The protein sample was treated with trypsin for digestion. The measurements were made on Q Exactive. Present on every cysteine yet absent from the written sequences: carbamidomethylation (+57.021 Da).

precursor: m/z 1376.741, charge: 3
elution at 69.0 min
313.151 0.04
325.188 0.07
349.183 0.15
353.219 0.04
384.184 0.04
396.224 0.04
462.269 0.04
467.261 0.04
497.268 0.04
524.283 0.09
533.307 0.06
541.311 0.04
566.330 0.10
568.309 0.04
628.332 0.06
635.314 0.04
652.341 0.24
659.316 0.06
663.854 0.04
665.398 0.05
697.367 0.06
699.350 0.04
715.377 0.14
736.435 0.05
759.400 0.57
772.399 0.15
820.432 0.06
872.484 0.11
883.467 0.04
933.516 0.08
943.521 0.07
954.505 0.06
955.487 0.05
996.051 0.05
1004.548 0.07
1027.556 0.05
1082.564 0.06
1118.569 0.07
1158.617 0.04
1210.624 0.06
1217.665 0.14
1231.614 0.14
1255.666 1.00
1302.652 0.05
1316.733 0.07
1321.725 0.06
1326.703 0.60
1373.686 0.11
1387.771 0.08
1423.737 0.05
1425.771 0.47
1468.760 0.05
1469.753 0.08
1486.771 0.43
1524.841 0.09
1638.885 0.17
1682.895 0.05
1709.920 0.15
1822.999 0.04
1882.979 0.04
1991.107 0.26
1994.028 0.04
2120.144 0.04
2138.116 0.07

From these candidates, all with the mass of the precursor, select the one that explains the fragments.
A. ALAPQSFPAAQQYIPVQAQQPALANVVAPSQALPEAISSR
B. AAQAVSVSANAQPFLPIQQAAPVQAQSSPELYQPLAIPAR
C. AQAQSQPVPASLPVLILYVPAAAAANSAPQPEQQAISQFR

A (ALAPQSFPAAQQYIPVQAQQPALANVVAPSQALPEAISSR).

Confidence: 0.99
Annotated peaks: 313.151 [internal-PQS], 325.188 [internal-PVQ], 349.183 [y3], 353.219 [b4], 384.184 [internal-APQS], 396.224 [internal-PVQA], 462.269 [y4], 467.261 [internal-PALAN], 497.268 [internal-PSQAL], 524.283 [internal-PVQAQ], 533.307 [y5], 566.330 [internal-PALANV], 568.309 [b6], 628.332 [y12(2+)], 652.341 [internal-PVQAQQ], 659.316 [internal-PAAQQY], 663.854 [y13(2+)], 697.367 [b7-H2O], 715.377 [b7], 759.400 [y7], 872.484 [y8], 883.467 [b9], 943.521 [y9], 954.505 [b10], 996.051 [y20(2+)], 1082.564 [b11], 1158.617 [y11], 1210.624 [b12], 1255.666 [y12], 1321.725 [y26(2+)], 1326.703 [y13], 1373.686 [b13], 1425.771 [y14], 1468.760 [b14-H2O], 1469.753 [b14-NH3], 1486.771 [b14], 1524.841 [y15], 1638.885 [y16], 1682.895 [b16], 1709.920 [y17], 1822.999 [y18], 1991.107 [y20], 2138.116 [b20]